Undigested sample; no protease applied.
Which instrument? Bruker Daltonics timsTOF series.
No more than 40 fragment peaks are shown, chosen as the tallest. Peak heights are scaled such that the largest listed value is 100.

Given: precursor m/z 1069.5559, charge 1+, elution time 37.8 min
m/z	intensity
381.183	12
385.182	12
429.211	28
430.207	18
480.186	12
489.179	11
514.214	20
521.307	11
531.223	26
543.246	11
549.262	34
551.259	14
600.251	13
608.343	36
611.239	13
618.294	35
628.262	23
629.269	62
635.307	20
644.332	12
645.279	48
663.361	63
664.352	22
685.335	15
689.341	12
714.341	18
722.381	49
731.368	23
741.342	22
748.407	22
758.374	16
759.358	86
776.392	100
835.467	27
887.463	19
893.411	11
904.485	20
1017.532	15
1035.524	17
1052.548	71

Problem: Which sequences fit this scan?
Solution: SFINSNLKF
Conf.: confident

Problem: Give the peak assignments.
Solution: b7 at 776.39 | b7-NH3 at 759.36 | precursor-NH3 at 1052.55 | y6 at 722.38 | y5 at 608.34 | b5 at 549.26 | internal INSN at 429.21 | y7 at 835.47 | a7 at 748.41 | b8 at 904.49 | b8-NH3 at 887.46 | b7-H2O at 758.37 | y4 at 521.31

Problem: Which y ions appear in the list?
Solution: y4, y5, y6 and y7.